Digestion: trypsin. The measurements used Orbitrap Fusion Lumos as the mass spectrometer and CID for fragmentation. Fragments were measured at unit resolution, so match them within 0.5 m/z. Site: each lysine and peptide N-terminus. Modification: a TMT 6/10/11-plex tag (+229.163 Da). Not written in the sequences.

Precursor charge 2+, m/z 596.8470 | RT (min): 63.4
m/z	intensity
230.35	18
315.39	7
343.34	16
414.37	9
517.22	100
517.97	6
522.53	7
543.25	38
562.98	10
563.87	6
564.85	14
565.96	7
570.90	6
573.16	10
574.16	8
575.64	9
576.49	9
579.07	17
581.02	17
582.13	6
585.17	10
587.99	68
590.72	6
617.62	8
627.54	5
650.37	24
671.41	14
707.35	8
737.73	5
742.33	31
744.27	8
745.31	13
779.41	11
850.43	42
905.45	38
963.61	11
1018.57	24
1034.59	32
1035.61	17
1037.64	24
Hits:
#1 LAEQAYIR (prob. 0.99)
Formula: C51[13C]4H90N13[15N]O15
Theoretical neutral mass: 1191.6815 Da
Mass error: -1.7 ppm
Bonds covered: 7 of 7
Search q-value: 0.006
Fragment annotation:
a1+ 315.39
b1+ 343.34
b2+ 414.37
b3+ 543.25
prec-H2O++ 587.99
y5+ 650.37
b4+ 671.41
b5+ 742.33
y6+ 779.41
y7+ 850.43
b6+ 905.45
b7+ 1018.57